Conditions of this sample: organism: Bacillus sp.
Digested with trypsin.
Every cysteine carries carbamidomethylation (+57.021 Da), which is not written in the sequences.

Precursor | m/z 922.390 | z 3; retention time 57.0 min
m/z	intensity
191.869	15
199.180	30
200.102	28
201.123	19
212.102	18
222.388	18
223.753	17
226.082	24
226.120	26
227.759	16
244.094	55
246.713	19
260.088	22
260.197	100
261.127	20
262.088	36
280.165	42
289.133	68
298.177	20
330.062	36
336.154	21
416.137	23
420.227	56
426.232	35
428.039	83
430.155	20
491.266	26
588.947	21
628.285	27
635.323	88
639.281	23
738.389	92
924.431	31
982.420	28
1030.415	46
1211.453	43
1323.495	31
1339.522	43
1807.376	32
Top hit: DGAEDAQDDLVPSIQDDGCESGACKI (fairly high)
Modifications: only the fixed ones
Calculated monoisotopic mass: 2764.1440 Da
Bond coverage: 8 of 25
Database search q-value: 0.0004
Neutral mass: 2764.148 Da
Peak annotations:
y2	260.197
y6	635.323
y3	420.227
b3	244.094
b10	1030.415
y11	1211.453
y12	1339.522
int PSI-H2O	280.165
int PSIQ	426.232
y4	491.266
b3-H2O	226.082
int PSI	298.177
int DAQD	430.155